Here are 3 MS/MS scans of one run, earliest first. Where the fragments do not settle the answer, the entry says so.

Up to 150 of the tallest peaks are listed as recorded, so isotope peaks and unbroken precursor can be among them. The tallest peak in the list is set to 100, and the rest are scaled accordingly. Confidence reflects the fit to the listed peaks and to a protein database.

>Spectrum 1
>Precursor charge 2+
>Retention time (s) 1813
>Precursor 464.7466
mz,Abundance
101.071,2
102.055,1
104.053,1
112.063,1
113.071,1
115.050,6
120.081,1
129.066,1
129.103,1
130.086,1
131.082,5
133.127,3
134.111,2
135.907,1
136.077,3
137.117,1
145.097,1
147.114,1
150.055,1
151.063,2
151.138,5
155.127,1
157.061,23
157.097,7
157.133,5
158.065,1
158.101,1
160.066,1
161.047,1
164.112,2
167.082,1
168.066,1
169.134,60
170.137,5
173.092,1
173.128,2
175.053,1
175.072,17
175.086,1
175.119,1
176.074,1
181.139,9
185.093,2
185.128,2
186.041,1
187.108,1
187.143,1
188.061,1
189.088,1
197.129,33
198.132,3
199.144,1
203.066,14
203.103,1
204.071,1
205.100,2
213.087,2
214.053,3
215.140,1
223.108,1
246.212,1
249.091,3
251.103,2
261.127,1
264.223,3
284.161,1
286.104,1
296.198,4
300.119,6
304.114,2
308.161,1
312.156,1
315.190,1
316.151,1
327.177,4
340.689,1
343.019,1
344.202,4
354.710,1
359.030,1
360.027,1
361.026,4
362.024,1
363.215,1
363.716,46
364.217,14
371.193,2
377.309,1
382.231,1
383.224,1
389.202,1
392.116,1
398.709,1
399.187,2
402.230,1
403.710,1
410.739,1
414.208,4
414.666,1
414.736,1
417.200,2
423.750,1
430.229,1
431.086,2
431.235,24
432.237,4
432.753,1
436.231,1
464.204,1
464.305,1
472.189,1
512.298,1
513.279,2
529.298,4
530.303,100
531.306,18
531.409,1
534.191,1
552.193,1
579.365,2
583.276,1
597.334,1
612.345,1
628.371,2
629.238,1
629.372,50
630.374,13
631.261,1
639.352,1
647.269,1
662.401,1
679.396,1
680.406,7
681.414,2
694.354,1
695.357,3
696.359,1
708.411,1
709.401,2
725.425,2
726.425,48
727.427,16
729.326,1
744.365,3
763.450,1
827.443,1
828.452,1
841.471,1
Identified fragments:
- immonium Y, 136.077
- y1-NH3, 164.112
- int(PV-CO), 169.134
- int(PV-CO) iso1, 170.137
- a2, 175.072
- a2 iso1, 176.074
- y1, 181.139
- int(DP-CO), 185.093
- int(VS), 187.108
- int(PV), 197.129
- int(PV) iso1, 198.132
- int(VV), 199.144
- b2, 203.066
- b2 iso1, 204.071
- int(DP), 213.087
- int(SY-CO), 223.108
- int(SY), 251.103
- int(PVV), 296.198
- b3, 300.119
- int(DPV), 312.156
- y5²⁺, 315.190
- y2-NH3, 327.177
- y2, 344.202
- y6-H2O²⁺, 354.710
- y6²⁺, 363.716
- y6²⁺ iso1, 364.217
- a4, 371.193
- b4, 399.187
- y3-NH3, 414.208
- y3, 431.235
- y3 iso1, 432.237
- y4-H2O, 512.298
- y4-NH3, 513.279
- y4, 530.303
- y4 iso1, 531.306
- y5-NH3, 612.345
- y5, 629.372
- y5 iso1, 630.374
- y6-H2O, 708.411
- y6-NH3, 709.401
- y6, 726.425
- y6 iso1, 727.427
Top hit: SDPVVSYR(+6.02)
Reliability: very high
PTMs: a heavy SILAC label on R8 | Matched intensity: 75% | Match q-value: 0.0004 | Residues whose order the peaks leave open: S1-D2

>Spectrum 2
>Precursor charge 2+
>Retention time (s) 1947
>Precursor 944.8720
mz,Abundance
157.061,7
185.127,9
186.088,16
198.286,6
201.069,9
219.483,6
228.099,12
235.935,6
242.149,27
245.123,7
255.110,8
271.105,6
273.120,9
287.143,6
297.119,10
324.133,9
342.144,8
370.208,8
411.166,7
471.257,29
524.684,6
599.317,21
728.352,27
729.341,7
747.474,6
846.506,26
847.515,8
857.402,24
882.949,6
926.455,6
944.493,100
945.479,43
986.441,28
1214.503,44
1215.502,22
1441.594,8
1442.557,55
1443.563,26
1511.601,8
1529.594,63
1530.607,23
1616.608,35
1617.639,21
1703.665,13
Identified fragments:
- y1, 185.127
- b3, 186.088
- y2, 242.149
- a4, 245.123
- b4-H2O, 255.110
- b4, 273.120
- b5-H2O, 342.144
- y3, 370.208
- y4, 471.257
- y5, 599.317
- y6, 728.352
- y7, 857.402
- y8, 986.441
- y9, 1214.503
- y9 iso1, 1215.502
- y10, 1442.557
- y10 iso1, 1443.563
- y11-H2O, 1511.601
- y11, 1529.594
- y11 iso1, 1530.607
- y12, 1616.608
- y13, 1703.665
Top hit: GGASSSC[+125.0477]C[+125.0477]EEEQTQGR[+10.0083]
Reliability: high

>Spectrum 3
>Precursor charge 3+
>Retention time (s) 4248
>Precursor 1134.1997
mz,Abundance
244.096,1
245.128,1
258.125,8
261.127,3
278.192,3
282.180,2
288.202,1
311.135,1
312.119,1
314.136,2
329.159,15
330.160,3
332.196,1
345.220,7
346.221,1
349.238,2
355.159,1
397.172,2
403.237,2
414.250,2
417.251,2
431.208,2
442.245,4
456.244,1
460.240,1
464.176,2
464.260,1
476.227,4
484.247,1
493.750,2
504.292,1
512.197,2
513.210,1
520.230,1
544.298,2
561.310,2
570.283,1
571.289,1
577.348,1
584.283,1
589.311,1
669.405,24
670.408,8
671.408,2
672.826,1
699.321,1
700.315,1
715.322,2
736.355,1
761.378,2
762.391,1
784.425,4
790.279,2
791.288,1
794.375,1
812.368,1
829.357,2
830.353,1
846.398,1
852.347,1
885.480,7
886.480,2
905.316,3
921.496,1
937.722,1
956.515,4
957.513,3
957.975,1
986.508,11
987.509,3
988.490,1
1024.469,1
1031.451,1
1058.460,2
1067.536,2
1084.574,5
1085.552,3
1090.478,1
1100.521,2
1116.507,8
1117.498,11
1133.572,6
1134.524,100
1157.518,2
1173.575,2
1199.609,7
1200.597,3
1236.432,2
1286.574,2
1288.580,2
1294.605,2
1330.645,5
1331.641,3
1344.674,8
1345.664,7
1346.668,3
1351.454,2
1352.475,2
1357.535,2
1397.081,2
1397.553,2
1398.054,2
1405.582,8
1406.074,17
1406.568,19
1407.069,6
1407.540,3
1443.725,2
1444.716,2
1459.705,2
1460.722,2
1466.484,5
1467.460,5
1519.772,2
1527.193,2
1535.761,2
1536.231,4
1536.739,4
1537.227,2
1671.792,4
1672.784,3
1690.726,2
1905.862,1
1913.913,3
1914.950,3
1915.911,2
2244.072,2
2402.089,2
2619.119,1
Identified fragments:
- b3-H2O, 311.135
- b3-NH3, 312.119
- int(PES), 314.136
- y3, 345.220
- y3 iso1, 346.221
- int(QEP), 355.159
- int(K[+114.0429]C[+125.0477]L), 584.283
- y6, 669.405
- y6 iso1, 670.408
- y6 iso2, 671.408
- int(K[+114.0429]C[+125.0477]LM), 715.322
- y7, 784.425
- b8-H2O, 794.375
- b8, 812.368
- y8, 885.480
- y8 iso1, 886.480
- y9, 956.515
- y9 iso1, 957.513
- y10-NH3, 1067.536
- y10, 1084.574
- b11, 1157.518
- y11, 1199.609
- y21²⁺, 1294.605
- y12, 1330.645
- y12 iso1, 1331.641
- b24-NH3²⁺, 1406.074
- b24-NH3²⁺ iso1, 1406.568
- b24-NH3²⁺ iso2, 1407.069
- y13, 1443.725
- y13 iso1, 1444.716
- y26-H2O²⁺, 1527.193
- y26²⁺, 1536.231
- y26²⁺ iso1, 1536.739
- y14, 1671.792
- y14 iso1, 1672.784
- y15, 1913.913
Top hit: AQEPESGLSEETQ[+0.9840]VK[+114.0429]C[+125.0477]LMDQATDPNILGR with an M+1 precursor
Reliability: low
Other contenders: AQEPESGLSEETQVK[+114.0429]C[+125.0477]LMDQATDPNILGR with an M+2 precursor (very low)

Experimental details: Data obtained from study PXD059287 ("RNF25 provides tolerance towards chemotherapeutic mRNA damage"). Organism(s): Homo sapiens. Enzyme used for proteolysis: trypsin. Fragmentation was carried out by HCD, with Q Exactive Plus as the instrument.